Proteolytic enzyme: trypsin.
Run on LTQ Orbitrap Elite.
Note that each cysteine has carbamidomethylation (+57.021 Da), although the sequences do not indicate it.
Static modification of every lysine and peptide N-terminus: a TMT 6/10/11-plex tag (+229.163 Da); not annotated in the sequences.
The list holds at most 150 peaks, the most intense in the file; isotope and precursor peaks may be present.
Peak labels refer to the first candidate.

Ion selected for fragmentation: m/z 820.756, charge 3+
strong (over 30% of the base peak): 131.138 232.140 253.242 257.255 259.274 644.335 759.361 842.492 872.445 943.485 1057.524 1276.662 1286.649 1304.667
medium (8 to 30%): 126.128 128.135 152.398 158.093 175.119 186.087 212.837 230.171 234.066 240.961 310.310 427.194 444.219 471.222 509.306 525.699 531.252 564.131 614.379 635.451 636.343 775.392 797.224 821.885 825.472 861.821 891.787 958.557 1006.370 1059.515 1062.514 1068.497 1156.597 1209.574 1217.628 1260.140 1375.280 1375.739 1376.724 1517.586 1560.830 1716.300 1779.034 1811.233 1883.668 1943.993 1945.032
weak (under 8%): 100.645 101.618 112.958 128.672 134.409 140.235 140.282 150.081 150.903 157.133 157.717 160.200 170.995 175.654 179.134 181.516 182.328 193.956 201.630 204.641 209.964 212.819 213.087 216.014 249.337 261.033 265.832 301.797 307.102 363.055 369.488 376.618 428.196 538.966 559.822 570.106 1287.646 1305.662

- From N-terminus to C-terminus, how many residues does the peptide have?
  It has 22 residues.

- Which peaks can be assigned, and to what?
  175.119,y1 +R
232.140,y2 +G
444.219,y4 +PD
531.252,y5 +S
644.335,y6 +L
759.361,y7 +D
872.445,y8 +I
943.485,y9 +A
1057.524,y10 +N
1156.597,y11 +V
1059.515,y21 2+
614.379,b3 +IRD
842.492,b5 +LD
1217.628,b10
1304.667,b11 +S
158.093,y1-NH3
427.194,y4-NH3
825.472,b5-NH3
1286.649,b11-H2O
1276.662,a11
186.087,internal-NA
213.087,internal-PD
230.171,whole tag
126.128,reporter ion
128.135,reporter ion
131.138,reporter ion
428.196,y4-NH3 M+1
1287.646,b11-H2O M+1
1305.662,b11 M+1

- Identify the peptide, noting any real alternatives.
  IRDLDGSSSGSVNAIDLSPDGR
Match probability: 0.99
Alternatives: none found

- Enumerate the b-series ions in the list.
  b3, b5, b10 and b11.

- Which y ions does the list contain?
  y1, y2, y4, y5, y6, y7, y8, y9, y10, y11 and y21.

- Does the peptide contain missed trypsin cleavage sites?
  Cleavage was missed after R2, for a total of 1.

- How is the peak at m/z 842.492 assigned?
  The peak at m/z 842.492 comes from b5, that is, the first 5 residues (IRDLD), charge 1+.